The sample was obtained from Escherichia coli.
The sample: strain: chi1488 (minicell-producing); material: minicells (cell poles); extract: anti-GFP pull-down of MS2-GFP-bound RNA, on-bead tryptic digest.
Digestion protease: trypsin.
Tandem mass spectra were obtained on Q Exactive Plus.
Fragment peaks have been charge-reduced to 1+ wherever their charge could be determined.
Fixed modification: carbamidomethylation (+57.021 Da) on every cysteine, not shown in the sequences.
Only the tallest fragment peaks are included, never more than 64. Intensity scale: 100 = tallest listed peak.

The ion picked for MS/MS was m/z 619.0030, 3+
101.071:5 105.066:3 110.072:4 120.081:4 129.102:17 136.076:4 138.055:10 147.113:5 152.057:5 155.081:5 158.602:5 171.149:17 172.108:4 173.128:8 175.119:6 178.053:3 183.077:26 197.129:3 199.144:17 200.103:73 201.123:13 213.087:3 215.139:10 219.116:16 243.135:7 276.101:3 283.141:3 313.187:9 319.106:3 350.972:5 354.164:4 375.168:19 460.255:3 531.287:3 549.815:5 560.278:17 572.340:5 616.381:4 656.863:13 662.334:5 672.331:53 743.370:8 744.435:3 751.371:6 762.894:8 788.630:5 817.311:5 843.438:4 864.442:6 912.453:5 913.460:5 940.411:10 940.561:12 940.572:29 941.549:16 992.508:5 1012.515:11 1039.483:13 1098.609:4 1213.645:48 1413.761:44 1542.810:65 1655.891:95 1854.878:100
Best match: AQLETVDSAPVQALREK
How sure: 99%
Modifications: none
Chemical formula: C79H135N23O28
Calculated mass: 1853.9847 Da
Intensity explained: 51%
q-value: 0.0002
Protein: DNA mismatch repair protein MutS (mutS, Q9S6P8)
Residues the ladder does not order: A1-Q2, S8-A9, P10-V11, A13-E16
Assigned peaks: [(147.113, "y1"), (616.381, "y5"), (744.435, "y6"), (940.561, "y8"), (1098.609, "y10"), (549.815, "y10++"), (1213.645, "y11"), (656.863, "y12++"), (1413.761, "y13"), (1542.810, "y14"), (1655.891, "y15"), (200.103, "b2"), (313.187, "b3"), (129.102, "y1-H2O"), (762.894, "y14-H2O++"), (183.077, "b2-NH3"), (172.108, "a2"), (173.128, "internal TV-CO"), (197.129, "internal PV"), (201.123, "internal TV"), (215.139, "internal LE-CO"), (243.135, "internal LE"), (101.071, "Q immonium")]